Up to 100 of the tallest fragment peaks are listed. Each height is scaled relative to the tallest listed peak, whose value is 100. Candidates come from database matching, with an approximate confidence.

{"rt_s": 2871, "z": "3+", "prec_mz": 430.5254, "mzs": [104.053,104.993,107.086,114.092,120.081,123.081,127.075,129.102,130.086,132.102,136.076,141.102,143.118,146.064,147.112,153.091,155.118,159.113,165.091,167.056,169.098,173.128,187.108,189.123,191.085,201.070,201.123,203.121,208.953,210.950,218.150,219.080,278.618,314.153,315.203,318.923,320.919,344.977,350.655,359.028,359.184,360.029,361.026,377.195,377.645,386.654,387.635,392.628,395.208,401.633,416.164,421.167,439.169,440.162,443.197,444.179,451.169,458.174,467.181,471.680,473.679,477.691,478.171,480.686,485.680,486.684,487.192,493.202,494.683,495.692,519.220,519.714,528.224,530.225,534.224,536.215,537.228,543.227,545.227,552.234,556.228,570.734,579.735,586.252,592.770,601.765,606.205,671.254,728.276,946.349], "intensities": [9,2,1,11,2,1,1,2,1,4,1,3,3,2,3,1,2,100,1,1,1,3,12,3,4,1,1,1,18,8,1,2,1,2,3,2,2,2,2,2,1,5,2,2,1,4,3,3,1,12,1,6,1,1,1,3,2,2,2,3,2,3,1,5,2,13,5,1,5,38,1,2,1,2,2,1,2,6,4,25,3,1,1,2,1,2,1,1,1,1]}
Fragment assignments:
y(1): 132.102
y(2): 189.123
y(5): 556.228
y(6): 671.254
b(2): 187.108
y(1)-H2O: 114.092
b(2)-H2O: 169.098
a(2): 159.113
immonium M: 104.053
Leading candidate: SVMSLTDSELGL with a calcium ion in place of two protons (+37.947 Da) (unlocalised)
Chance of being right: 40%

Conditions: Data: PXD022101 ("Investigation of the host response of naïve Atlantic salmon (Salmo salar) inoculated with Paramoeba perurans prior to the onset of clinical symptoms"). The sample under study is from Salmo salar. Proteolytic enzyme: trypsin. The instrument in this experiment was Q Exactive; ions were fragmented by HCD.